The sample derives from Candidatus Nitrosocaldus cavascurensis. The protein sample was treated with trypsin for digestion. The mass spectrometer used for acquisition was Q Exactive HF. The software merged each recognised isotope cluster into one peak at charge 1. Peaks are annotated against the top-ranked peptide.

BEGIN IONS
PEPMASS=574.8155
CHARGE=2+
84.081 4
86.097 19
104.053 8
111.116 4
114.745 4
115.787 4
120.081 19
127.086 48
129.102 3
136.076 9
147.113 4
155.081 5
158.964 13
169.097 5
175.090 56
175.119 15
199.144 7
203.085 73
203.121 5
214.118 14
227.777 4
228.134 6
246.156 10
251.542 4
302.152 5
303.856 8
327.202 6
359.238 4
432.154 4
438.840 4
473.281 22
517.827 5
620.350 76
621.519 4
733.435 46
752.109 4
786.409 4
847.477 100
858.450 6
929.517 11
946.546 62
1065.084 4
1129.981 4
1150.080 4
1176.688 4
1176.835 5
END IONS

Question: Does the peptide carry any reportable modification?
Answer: No reportable modification.

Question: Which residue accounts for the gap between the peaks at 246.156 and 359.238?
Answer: The spacing of 113.082 matches leucine or isoleucine (L/I), whose residue mass is 113.084.

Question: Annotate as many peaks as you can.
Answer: 175.119 [y1], 246.156 [y2], 359.238 [y3], 473.281 [y4], 620.350 [y5], 733.435 [y6], 847.477 [y7], 946.546 [y8], 203.085 [b2], 302.152 [b3], 929.517 [y8-NH3], 175.090 [a2], 214.118 [int(VN)], 228.134 [int(NL)], 327.202 [int(VNL)], 86.097 [imm L/I], 104.053 [imm M], 120.081 [imm F]

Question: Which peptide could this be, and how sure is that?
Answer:
1. AMVNLFNLAR (confidence 99%)

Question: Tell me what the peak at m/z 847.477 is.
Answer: The signal at m/z 847.477 corresponds to y7, namely the last 7 residues (NLFNLAR), charge 1+.

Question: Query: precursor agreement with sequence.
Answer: The m/z calculates to 574.8159, so the error is -0.7 ppm.

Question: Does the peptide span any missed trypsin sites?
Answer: No missed cleavages.